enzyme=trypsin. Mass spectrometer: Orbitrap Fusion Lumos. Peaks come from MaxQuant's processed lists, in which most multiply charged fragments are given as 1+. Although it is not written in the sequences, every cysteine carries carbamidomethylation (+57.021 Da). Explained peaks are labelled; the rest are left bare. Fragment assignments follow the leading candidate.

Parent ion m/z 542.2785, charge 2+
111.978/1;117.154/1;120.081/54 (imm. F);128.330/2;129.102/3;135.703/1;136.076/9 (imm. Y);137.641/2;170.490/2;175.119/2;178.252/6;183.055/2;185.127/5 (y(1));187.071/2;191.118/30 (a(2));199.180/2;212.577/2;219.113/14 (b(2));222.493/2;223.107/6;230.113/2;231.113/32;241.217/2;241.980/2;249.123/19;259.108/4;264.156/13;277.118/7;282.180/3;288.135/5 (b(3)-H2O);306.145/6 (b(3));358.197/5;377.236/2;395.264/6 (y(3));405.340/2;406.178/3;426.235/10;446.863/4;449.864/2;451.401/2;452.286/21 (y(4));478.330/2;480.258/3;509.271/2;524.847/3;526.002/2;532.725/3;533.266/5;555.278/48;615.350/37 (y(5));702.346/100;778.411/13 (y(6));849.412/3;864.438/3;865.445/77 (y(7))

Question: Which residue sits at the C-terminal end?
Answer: That is arginine (R).

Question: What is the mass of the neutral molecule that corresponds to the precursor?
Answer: That works out to 1082.542 Da: (m/z − 1.00728) × 2.

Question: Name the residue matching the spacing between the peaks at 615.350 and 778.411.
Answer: The gap equals 163.061 and corresponds to tyrosine (Y), which has a residue mass of 163.063.

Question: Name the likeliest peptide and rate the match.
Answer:
1) AFSYYGPLR(+10)	99%

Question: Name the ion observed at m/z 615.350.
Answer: The peak at m/z 615.350 belongs to y(5), i.e. the last 5 residues (YGPLR), charge 1+.

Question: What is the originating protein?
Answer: Serine/arginine-rich splicing factor 7 (SRSF7, Q16629), residues 30 to 38.

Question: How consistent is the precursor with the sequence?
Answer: The theoretical value, m/z 542.2785, yields a relative error of 0.0 ppm.